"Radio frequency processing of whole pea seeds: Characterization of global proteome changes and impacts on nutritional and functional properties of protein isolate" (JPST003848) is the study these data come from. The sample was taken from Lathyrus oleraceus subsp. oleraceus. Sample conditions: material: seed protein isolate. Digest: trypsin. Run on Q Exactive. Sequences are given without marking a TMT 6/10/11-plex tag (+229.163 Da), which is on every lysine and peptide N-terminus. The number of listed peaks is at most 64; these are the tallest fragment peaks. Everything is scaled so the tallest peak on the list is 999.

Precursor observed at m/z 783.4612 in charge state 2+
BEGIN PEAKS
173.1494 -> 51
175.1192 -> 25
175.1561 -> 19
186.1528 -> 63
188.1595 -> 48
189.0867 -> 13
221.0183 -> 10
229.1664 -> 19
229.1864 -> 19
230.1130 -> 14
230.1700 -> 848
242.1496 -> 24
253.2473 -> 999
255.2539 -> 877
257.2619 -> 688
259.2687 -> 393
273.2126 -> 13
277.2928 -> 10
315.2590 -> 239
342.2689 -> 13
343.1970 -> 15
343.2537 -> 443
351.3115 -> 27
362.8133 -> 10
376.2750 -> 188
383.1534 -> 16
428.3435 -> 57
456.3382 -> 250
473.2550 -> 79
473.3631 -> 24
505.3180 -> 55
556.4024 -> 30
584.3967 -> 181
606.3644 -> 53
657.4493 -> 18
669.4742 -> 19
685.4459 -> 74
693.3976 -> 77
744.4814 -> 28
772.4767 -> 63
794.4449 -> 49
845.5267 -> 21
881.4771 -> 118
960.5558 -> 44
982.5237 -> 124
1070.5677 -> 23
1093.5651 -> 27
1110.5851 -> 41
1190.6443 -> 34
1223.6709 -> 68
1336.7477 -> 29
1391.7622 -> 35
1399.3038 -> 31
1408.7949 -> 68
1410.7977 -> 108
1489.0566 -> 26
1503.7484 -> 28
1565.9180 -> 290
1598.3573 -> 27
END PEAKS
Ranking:
#1 LLQTSTSTEK (prob. 99%)
Modifications: only the fixed ones
Formula: C62[13C]8H122N14[15N]2O23
Calculated monoisotopic mass: 1564.9078 Da
Precursor error: +0.0 ppm
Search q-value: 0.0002
Fragment ions: 376.2750 -> y1 +K; 505.3180 -> y2 +E; 606.3644 -> y3 +T; 693.3976 -> y4 +S; 794.4449 -> y5 +T; 881.4771 -> y6 +S; 982.5237 -> y7 +T; 1110.5851 -> y8 +Q; 1223.6709 -> y9 +L; 343.2537 -> b1 +L; 456.3382 -> b2 +L; 584.3967 -> b3 +Q; 685.4459 -> b4 +T; 772.4767 -> b5 +S; 960.5558 -> b7 +TS; 1190.6443 -> b9 +TE; 1093.5651 -> y8-17; 315.2590 -> a1; 428.3435 -> a2; 556.4024 -> a3; 657.4493 -> a4; 744.4814 -> a5; 1565.9180 -> precursor; 343.1970 -> internal LQT; 230.1700 -> tag ion